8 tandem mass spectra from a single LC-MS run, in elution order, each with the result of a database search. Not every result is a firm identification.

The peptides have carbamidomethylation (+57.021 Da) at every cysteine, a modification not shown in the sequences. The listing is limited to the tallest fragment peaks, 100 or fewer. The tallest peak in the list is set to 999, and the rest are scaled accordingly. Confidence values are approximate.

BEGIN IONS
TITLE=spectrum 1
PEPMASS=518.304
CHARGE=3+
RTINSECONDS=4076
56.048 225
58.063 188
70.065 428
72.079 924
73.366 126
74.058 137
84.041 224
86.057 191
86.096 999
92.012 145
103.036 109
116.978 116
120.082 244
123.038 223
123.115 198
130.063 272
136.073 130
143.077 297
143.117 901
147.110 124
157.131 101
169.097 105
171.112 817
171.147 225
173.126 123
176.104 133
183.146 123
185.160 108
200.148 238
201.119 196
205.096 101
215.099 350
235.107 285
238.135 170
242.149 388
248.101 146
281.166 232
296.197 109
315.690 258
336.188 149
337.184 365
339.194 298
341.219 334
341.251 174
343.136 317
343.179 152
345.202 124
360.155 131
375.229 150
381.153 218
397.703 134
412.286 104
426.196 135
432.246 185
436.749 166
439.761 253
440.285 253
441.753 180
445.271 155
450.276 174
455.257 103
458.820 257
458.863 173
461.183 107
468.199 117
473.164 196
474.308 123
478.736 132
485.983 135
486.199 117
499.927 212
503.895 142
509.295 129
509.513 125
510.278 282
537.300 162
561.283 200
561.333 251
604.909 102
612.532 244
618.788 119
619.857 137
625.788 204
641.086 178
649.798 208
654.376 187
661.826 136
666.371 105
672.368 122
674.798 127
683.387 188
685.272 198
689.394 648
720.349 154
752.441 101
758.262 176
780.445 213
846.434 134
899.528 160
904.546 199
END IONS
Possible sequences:
1. AVAVVVDPIQSVK[Carbamyl]GK: 55%
2. AVAVVVDPIQSVKGK[Carbamyl]: 35%
The doubt is over which residue is modified.
Protein: 26S proteasome non-ATPase regulatory subunit 14 (L484_003377, W9R085); Measured neutral mass: 1551.890 Da
Labelled peaks for the leading candidate: 70.065 is imm(P), 72.079 is imm(V), 86.096 is imm(L/I), 143.117 is a2, 171.112 is b2, 242.149 is b3, 281.166 is y5 2+, 341.219 is b4, 345.202 is y6 2+, 375.229 is y3, 440.285 is b5, 441.753 is y8-NH3 2+, 450.276 is y8 2+, 474.308 is y4, 561.333 is y5, 654.376 is b7, 672.368 is y6-NH3, 683.387 is y13-NH3 2+, 689.394 is y6, 899.528 is y8

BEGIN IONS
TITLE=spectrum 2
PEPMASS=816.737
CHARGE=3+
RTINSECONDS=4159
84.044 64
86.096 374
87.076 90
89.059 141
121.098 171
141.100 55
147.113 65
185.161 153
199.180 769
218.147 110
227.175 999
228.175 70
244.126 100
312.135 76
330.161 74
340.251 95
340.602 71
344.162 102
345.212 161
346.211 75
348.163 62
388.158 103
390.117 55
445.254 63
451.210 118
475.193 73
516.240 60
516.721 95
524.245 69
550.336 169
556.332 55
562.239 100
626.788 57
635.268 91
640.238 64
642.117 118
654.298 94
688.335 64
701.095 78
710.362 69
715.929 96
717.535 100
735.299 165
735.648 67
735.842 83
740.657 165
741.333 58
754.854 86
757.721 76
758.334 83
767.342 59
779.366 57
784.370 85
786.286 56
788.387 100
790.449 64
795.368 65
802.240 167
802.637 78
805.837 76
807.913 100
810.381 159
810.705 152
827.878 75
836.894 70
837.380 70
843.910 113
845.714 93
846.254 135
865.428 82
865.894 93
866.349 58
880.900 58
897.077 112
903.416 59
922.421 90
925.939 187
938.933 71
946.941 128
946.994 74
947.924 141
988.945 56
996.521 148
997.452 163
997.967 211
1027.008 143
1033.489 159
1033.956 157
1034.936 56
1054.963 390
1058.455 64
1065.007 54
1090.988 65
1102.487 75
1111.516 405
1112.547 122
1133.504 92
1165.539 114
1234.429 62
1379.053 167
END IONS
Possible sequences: unassigned
Measured neutral mass: 2447.189 Da

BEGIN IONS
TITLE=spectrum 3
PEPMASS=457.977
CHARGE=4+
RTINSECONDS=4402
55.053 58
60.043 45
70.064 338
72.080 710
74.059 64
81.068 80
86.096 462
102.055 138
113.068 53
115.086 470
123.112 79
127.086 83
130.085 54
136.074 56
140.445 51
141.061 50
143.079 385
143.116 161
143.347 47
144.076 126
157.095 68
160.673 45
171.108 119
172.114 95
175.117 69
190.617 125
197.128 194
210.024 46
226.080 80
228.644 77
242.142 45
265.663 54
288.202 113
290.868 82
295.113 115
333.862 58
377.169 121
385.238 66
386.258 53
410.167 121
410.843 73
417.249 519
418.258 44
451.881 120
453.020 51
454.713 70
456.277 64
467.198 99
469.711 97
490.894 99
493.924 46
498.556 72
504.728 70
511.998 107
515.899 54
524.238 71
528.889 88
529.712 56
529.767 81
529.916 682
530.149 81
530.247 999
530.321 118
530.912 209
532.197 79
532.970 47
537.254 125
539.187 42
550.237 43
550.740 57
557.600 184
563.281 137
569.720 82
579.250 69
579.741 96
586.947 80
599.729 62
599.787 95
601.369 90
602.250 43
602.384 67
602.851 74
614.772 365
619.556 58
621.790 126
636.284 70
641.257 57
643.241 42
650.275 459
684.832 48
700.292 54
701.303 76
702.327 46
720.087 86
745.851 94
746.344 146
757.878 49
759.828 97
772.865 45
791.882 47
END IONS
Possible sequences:
1. AAVPSGASTGVYEALELR + a potassium ion in place of a proton (+37.956 Da) (site open): 40%
Measured neutral mass: 1827.879 Da
Labelled peaks: 60.043 is imm(S), 70.064 is imm(P), 72.080 is imm(V), 74.059 is imm(T), 86.096 is imm(L/I), 102.055 is imm(E), 115.086 is a2, 136.074 is imm(Y), 143.079 is b2, 175.117 is y1, 265.663 is y4 2+, 288.202 is y2, 417.249 is y3, 530.321 is y4, 601.369 is y5, 702.327 is y13 2+, 745.851 is y14 2+

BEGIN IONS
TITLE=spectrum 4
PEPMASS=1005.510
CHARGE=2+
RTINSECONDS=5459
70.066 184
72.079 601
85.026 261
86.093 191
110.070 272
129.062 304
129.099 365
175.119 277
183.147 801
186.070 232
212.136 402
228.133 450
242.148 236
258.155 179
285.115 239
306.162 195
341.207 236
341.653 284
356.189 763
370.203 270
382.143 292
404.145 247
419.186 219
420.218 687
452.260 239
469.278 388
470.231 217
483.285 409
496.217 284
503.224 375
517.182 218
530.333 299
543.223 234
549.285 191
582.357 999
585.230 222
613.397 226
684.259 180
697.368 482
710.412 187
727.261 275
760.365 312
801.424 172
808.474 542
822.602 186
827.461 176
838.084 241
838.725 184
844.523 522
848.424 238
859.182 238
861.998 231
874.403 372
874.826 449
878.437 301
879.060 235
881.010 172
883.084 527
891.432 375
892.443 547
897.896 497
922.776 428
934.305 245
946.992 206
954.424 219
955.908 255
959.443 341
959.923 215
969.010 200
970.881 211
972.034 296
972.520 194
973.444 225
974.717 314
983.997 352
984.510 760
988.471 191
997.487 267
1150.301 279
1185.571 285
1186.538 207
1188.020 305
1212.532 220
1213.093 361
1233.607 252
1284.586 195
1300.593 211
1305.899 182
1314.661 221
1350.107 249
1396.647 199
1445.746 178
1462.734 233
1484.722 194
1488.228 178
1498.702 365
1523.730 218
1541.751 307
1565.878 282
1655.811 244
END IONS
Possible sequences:
1. VQQLLQDFFNGK[Carbamyl]ELCK: 80%
2. VQQLLQDFFNGKELCK[Carbamyl]: 5%
The doubt is over which residue is modified.
Measured neutral mass: 2009.005 Da
Labelled peaks for the leading candidate: 72.079 is imm(V), 86.093 is imm(L/I), 228.133 is b2, 356.189 is b3, 420.218 is y3, 469.278 is b4, 582.357 is b5, 710.412 is b6, 760.365 is y6-NH3, 874.403 is y7-NH3, 891.432 is y7, 972.520 is b8, 1185.571 is y9, 1233.607 is b10, 1300.593 is y10, 1523.730 is y12-H2O, 1541.751 is y12

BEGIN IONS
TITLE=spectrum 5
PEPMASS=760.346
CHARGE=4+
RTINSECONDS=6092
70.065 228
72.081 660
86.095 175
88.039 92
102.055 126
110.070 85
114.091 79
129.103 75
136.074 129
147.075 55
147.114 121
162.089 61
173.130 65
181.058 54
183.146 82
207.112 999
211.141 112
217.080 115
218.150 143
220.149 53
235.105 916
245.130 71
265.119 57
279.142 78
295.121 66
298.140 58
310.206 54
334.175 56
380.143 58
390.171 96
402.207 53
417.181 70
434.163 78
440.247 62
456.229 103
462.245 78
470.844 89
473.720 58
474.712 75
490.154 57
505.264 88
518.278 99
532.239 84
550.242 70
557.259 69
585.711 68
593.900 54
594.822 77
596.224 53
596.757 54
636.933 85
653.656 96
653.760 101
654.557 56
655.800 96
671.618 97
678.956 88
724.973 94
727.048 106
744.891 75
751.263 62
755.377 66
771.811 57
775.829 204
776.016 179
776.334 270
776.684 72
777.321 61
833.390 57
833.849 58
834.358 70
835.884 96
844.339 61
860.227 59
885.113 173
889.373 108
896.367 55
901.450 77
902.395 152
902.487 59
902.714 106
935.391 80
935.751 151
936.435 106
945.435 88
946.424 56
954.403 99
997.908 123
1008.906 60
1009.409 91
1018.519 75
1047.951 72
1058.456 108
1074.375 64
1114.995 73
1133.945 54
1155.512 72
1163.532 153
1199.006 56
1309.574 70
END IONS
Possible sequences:
1. SFVSEYPIVSIEDPFDQDDWEHYAK with a sodium ion in place of a proton (+21.982 Da); the site is not settled: 90%
Protein: phosphopyruvate hydratase (L484_003561, W9RDF9); Measured neutral mass: 3037.355 Da
Labelled peaks: 70.065 is imm(P), 72.081 is imm(V), 86.095 is imm(L/I), 88.039 is imm(D), 102.055 is imm(E), 110.070 is imm(H), 129.103 is y1-H2O, 136.074 is imm(Y), 147.114 is y1, 207.112 is a2, 218.150 is y2, 235.105 is b2, 245.130 is int(PF), 334.175 is b3, 380.143 is int(SEY), 474.712 is y7 2+, 518.278 is y4, 532.239 is b5-H2O, 550.242 is b5, 653.760 is y10 2+, 775.829 is y12 2+, 776.016 is y19 3+, 776.334 is y12 2+ 13C, 833.390 is y6, 844.339 is y13 2+, 902.395 is y22 3+, 1008.906 is y16 2+, 1009.409 is y16 2+ 13C, 1058.456 is y17 2+, 1114.995 is y18 2+, 1163.532 is y19 2+, 1309.574 is y21 2+

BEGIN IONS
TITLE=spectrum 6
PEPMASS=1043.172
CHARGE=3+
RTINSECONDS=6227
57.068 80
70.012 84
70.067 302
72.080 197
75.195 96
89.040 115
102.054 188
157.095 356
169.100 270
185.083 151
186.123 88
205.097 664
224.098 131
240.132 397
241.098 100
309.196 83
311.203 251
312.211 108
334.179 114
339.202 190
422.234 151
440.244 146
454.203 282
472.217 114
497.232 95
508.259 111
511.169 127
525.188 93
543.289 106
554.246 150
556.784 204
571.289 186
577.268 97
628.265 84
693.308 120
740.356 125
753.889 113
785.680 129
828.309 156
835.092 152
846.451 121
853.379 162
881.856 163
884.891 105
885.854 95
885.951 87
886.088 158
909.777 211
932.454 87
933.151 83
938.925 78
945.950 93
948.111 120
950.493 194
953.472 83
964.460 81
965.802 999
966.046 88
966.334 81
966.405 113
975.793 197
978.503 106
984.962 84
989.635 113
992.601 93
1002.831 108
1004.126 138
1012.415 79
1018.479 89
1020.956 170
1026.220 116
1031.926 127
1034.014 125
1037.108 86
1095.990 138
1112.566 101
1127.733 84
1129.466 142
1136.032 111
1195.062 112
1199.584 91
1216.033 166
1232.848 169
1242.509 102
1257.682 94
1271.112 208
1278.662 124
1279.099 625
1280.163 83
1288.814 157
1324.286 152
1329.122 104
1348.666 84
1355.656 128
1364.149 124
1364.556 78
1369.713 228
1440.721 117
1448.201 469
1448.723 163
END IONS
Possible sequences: unassigned
Measured neutral mass: 3126.494 Da

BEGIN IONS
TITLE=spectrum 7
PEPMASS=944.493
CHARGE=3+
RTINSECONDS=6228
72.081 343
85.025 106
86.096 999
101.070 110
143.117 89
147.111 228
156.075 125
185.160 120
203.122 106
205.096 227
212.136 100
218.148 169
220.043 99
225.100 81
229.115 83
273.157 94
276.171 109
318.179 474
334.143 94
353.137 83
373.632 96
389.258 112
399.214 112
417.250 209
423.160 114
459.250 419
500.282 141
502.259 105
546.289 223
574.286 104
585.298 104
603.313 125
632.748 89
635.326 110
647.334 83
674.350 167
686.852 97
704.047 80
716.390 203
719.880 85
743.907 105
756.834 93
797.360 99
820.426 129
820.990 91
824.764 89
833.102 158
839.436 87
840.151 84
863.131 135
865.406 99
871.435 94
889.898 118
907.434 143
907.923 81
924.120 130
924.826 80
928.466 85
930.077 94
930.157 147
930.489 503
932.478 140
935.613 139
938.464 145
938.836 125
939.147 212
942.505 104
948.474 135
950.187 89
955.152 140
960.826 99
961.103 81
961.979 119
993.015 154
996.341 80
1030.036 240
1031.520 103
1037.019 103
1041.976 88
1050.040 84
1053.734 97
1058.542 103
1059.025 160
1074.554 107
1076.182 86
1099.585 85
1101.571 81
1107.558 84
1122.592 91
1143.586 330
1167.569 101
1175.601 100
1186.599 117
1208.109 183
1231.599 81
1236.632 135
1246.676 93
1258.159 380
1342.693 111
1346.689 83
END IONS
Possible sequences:
1. FGIVEGLMTTVHSITATQK[Carbamyl]TVDGPSAK: 45%
Measured neutral mass: 2830.457 Da
Labelled peaks: 72.081 is imm(V), 86.096 is imm(L/I), 101.070 is imm(Q), 147.111 is y1, 205.096 is b2, 218.148 is y2, 318.179 is b3, 334.143 is int(MTT), 417.250 is b4, 459.250 is y5, 500.282 is int(QK[Carbamyl]TV), 502.259 is int(TQK[Carbamyl]T), 546.289 is b5, 574.286 is y6, 585.298 is b6-H2O, 603.313 is b6, 686.852 is b13 2+, 716.390 is b7, 820.426 is b16-H2O 2+, 928.466 is y9-NH3, 930.489 is b9-H2O, 942.505 is y18 2+, 948.474 is b9, 993.015 is y19 2+, 1031.520 is b10-H2O, 1050.040 is y20-NH3 2+, 1058.542 is y20 2+, 1143.586 is y22 2+, 1208.109 is y23 2+, 1342.693 is y26 2+, 1346.689 is y13

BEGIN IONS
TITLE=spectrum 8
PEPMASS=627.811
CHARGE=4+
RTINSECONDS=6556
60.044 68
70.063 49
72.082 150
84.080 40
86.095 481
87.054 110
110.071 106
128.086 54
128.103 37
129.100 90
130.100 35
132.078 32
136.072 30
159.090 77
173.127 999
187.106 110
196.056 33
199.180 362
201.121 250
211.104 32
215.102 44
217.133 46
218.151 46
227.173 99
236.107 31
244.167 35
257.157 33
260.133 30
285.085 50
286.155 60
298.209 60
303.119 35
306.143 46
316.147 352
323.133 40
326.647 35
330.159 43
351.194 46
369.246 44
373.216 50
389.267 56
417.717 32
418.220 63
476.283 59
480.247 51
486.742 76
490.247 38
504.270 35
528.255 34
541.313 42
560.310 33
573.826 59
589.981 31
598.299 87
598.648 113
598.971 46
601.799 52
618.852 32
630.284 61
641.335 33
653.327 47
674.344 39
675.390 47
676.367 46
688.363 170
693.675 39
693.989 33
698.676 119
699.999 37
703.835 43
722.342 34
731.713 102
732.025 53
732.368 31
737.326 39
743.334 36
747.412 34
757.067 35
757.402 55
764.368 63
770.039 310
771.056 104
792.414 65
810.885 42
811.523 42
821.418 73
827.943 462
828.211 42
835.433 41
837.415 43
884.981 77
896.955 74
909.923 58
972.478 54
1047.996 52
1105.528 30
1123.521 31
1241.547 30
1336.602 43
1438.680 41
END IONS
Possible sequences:
1. SLDVWDPFKDFSVHFPSELSR: 80%
Measured neutral mass: 2507.215 Da
Labelled peaks: 60.044 is a1, 70.063 is imm(P), 72.082 is imm(V), 84.080 is imm(K-NH3), 86.095 is imm(L/I), 110.071 is imm(H), 159.090 is imm(W), 173.127 is a2, 187.106 is int(SV), 201.121 is b2, 215.102 is int(DV), 286.155 is int(VW), 316.147 is b3, 418.220 is y7 2+, 486.742 is y8 2+, 504.270 is y4, 598.299 is y15 3+, 653.327 is y11 2+, 688.363 is y6, 698.676 is y17 3+, 770.039 is y19 3+, 835.433 is y7, 837.415 is b14 2+, 896.955 is y15 2+, 972.478 is y8

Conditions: Source organism: Morus alba. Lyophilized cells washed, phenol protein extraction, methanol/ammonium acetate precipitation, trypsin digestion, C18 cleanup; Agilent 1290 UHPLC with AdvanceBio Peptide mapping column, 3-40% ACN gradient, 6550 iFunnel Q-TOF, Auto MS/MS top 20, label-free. Experimental condition: material: suspension culture cells; extract: total protein, phenol extraction, tryptic digest. For digestion, trypsin was used. Mass spectrometer 6550 iFunnel Q-TOF LC/MS, fragmentation CID.